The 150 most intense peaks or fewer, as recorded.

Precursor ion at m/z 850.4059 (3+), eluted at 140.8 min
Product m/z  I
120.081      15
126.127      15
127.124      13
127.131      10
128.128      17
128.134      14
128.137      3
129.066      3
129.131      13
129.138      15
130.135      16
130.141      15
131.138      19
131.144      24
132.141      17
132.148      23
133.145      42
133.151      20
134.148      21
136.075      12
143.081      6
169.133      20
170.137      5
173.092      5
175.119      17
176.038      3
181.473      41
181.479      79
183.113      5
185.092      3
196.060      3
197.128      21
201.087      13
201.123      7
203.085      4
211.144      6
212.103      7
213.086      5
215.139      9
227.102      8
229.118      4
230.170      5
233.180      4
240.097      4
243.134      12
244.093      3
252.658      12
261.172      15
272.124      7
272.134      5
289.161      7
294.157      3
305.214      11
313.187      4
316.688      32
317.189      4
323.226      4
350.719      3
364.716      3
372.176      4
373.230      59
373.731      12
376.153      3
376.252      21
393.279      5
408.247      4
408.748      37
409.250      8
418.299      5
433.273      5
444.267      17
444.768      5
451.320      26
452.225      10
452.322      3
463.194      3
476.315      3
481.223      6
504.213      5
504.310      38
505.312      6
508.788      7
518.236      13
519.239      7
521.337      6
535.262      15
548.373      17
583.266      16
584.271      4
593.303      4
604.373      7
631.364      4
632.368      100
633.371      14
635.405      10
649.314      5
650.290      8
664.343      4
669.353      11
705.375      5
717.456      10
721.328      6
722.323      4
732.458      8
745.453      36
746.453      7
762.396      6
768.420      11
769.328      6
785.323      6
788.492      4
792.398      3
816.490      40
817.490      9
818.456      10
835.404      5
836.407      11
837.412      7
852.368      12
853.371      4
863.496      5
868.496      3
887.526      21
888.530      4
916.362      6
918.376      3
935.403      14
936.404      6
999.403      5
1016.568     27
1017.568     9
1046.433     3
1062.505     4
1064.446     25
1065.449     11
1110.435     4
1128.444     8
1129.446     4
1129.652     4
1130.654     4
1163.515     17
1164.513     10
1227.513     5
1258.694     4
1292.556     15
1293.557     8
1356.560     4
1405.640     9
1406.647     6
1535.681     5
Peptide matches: {"[TMTpro]-AQQLAAELEVEM[Oxidation]M[Oxidation]ADMYNR": 0.98}
Monoisotopic mass: 2548.1932 Da | Bond coverage: 15 of 18 | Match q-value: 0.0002 | Protein: Mitochondrial import inner membrane translocase subunit Tim10 (TIMM10, P62072) | Species: Homo sapiens | Stretches of unproven order: V10-M12, A14-D15
Fragment assignments: 126.127 reporter; 127.124 reporter; 127.131 reporter; 128.128 reporter; 128.134 reporter; 128.137 reporter; 129.131 reporter; 129.138 reporter; 130.135 reporter; 130.141 reporter; 131.138 reporter; 131.144 reporter; 132.141 reporter; 132.148 reporter; 133.145 reporter; 133.151 reporter; 134.148 reporter; 136.075 Y immonium; 175.119 y(1); 272.124 internal AAE; 272.134 y(2)-NH3; 289.161 y(2); 305.214 whole tag; 313.187 internal QLA; 372.176 internal ELE; 376.153 internal VEM[Oxidation]; 376.252 b(1); 452.225 y(3); 476.315 a(2); 504.310 b(2); 505.312 b(2) 13C; 583.266 y(4); 584.271 y(4) 13C; 604.373 a(3); 632.368 b(3); 633.371 b(3) 13C; 717.456 a(4); 745.453 b(4); 746.453 b(4) 13C; 769.328 y(6); 788.492 a(5); 816.490 b(5); 817.490 b(5) 13C; 852.368 y(7)-CH4SO; 853.371 y(7)-CH4SO 13C; 887.526 b(6); 888.530 b(6) 13C; 916.362 y(7); 999.403 y(8)-CH4SO; 1016.568 b(7); 1017.568 b(7) 13C; 1128.444 y(9)-CH4SO; 1129.446 y(9)-CH4SO 13C; 1129.652 b(8); 1130.654 b(8) 13C; 1227.513 y(10)-CH4SO; 1258.694 b(9); 1356.560 y(11)-CH4SO

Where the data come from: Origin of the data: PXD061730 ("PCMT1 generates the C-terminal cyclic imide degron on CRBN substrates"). Species listed for the study: Homo sapiens and Mus musculus. Urea lysis, reduction and alkylation, methanol-chloroform precipitation, Lys-C/trypsin digestion, TMTpro 16-plex labelling, high-pH reverse-phase fractionation into 20 pooled fractions, LC-MS/MS on an Orbitrap Eclipse. Protease: trypsin. Instrument: Orbitrap Eclipse, HCD.